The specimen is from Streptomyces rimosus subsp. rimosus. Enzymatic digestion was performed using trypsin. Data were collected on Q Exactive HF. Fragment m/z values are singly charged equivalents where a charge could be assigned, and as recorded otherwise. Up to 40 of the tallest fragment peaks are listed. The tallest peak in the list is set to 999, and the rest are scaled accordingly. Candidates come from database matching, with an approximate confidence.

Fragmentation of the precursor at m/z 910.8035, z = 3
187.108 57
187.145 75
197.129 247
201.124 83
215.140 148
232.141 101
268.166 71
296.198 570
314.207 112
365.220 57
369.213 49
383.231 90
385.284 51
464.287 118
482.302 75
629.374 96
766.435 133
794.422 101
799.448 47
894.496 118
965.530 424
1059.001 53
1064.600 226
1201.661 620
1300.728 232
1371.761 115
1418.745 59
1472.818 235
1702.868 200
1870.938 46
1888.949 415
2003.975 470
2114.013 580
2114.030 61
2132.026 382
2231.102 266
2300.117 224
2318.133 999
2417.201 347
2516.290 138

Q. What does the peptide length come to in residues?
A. 25 amino acid residues.

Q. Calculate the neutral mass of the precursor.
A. First m/z − 1.00728, then × 3: 2729.389 Da.

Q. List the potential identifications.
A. LTVVSVQDWDDTAVHVAQHNALVGR
How sure: very strong

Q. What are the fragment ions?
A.
* 187.108 = VS internal
* 187.145 = a2
* 197.129 = b2-H2O
* 201.124 = TV internal
* 215.140 = b2
* 232.141 = y2
* 296.198 = b3-H2O
* 314.207 = b3
* 482.302 = b5-H2O
* 629.374 = y6
* 766.435 = y7
* 794.422 = y15²⁺
* 894.496 = y8
* 965.530 = y9
* 1064.600 = y10
* 1201.661 = y11
* 1300.728 = y12
* 1371.761 = y13
* 1472.818 = y14
* 1702.868 = y16
* 1870.938 = y17-H2O
* 1888.949 = y17
* 2003.975 = y18
* 2114.013 = y19-H2O
* 2132.026 = y19
* 2231.102 = y20
* 2300.117 = y21-H2O
* 2318.133 = y21
* 2417.201 = y22
* 2516.290 = y23

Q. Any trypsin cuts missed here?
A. Zero missed sites.

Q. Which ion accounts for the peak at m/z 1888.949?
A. The ion observed at m/z 1888.949 is y17. It represents the last 17 residues (WDDTAVHVAQHNALVGR), charge 1+.